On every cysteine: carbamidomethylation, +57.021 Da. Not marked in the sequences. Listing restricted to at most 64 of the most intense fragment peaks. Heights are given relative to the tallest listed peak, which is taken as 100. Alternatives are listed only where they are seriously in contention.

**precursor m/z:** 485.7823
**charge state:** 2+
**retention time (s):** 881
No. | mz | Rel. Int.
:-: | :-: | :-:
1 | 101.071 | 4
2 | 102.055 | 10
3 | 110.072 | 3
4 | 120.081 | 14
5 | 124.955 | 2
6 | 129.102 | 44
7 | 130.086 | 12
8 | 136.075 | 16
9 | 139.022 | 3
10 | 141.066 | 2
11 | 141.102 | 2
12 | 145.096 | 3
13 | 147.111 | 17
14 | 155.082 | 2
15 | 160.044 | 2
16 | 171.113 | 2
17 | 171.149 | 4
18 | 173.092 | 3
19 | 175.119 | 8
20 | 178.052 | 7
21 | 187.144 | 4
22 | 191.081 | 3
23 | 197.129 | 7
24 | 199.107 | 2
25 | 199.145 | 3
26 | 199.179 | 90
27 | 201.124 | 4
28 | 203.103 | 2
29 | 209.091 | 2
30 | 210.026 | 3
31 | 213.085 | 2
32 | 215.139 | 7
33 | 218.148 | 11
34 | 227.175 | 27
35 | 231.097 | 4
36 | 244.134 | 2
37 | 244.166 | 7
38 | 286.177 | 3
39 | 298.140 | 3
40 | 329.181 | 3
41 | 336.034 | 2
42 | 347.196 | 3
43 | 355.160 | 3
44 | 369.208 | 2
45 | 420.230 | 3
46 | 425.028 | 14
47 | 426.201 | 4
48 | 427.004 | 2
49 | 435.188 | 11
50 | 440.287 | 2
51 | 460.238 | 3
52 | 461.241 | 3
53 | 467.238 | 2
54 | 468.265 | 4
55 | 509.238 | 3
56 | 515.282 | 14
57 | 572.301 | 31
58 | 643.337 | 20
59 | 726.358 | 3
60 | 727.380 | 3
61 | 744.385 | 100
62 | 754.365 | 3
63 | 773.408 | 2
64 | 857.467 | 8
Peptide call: IITAGPAEAK
ID confidence: 0.99
Formula: C43H75N11O14
Calculated monoisotopic mass: 969.5495 Da
Error: +0.6 ppm
Explained intensity: 72%
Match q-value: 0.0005
Protein's organism: Bacillus subtilis
Measured neutral mass: 969.550 Da
Explained peaks: y1 at 147.111; y2 at 218.148; y3 at 347.196; y5 at 515.282; y6 at 572.301; y7 at 643.337; y8 at 744.385; y9 at 857.467; b2 at 227.175; y1-H2O at 129.102; y1-NH3 at 130.086; y2-NH3 at 201.124; y3-H2O at 329.181; y9-H2O²⁺ at 420.230; a2 at 199.179; internal TA-CO at 145.096; internal GP at 155.082; internal TA at 173.092; internal IT-CO at 187.144; internal IT-H2O at 197.129; internal IT at 215.139; internal ITA at 286.177; internal PAE at 298.140; internal GPAE at 355.160; imm. E at 102.055

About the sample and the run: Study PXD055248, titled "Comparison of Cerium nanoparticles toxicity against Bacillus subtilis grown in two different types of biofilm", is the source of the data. Sample: Bacillus subtilis. Cell pellets lysed in urea/CTAB buffer, proteins embedded in photopolymerised polyacrylamide plugs, reduced, alkylated, in-gel trypsin digestion; nanoLC C18 (nanoACQUITY) coupled to Q Exactive Plus, positive mode, top-10 data-dependent HCD. Sample conditions: strain: NCIB3610. The protein sample was treated with trypsin for digestion.